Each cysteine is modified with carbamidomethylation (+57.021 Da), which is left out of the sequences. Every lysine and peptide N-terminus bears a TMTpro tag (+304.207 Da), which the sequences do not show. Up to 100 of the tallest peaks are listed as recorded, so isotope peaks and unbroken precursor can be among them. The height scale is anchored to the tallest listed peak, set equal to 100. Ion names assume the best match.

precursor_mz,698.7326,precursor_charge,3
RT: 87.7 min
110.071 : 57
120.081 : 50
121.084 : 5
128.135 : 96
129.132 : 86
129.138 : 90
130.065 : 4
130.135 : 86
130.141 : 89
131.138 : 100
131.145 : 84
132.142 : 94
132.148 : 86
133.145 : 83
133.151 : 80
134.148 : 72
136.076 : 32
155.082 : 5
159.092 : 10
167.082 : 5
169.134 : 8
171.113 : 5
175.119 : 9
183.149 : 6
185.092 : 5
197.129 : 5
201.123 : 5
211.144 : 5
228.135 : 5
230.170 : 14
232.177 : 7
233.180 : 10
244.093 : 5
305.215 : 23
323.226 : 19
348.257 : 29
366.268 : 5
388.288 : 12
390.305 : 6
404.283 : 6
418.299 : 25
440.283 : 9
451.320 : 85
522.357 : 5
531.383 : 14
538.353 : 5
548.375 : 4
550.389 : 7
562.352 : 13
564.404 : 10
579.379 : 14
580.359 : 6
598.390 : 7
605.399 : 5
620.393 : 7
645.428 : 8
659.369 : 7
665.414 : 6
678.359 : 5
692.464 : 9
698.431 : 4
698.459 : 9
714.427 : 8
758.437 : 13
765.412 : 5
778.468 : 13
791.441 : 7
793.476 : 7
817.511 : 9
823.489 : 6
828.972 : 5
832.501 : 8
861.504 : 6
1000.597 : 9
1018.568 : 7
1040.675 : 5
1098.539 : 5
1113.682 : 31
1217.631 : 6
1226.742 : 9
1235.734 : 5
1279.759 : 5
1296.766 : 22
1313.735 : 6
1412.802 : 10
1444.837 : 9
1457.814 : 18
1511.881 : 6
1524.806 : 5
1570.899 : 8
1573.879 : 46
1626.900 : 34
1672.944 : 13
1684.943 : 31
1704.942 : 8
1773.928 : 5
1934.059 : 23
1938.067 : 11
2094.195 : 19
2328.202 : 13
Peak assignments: y1 +K = 451.32 | y2 +F = 598.39 | y4 +PH = 832.50 | b1 +V = 404.28 | b4 +GGC = 678.36 | b5 +L = 791.44 | b7 +LN = 1018.57 | precursor = 2094.20 | Imm-H = 110.07 | Imm-F = 120.08 | intact tag = 305.22 | tag reporter = 128.14 | tag reporter = 129.13 | tag reporter = 129.14 | tag reporter = 130.14 | tag reporter = 130.14 | tag reporter = 131.14 | tag reporter = 131.15 | tag reporter = 132.14 | tag reporter = 132.15 | tag reporter = 133.15 | tag reporter = 133.15 | tag reporter = 134.15 | Imm-F iso1 = 121.08
Likeliest peptide: VGGCLLNLMPHFK (99%)
PTMs: only the fixed ones | Molecular formula: C83[13C]14H158N20[15N]4O22S2 | Theoretical neutral mass: 2093.1775 Da | Error: -0.7 ppm | Bond coverage: 7 of 12 | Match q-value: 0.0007 | Measured neutral mass: 2093.176 Da | Order not shown by the fragments: G2-C4, L6-N7, L8-M9, P10-H11

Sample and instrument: Species: Rattus norvegicus. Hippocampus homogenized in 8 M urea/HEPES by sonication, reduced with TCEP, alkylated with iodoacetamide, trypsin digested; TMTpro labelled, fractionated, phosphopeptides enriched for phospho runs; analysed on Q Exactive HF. Experimental condition: material: hippocampus; time: aged (70 weeks old at start); tmt mix: ethanol gavage and water gavage rats; fraction: 3. Enzyme used for proteolysis: trypsin. Instrument used: Q Exactive HF.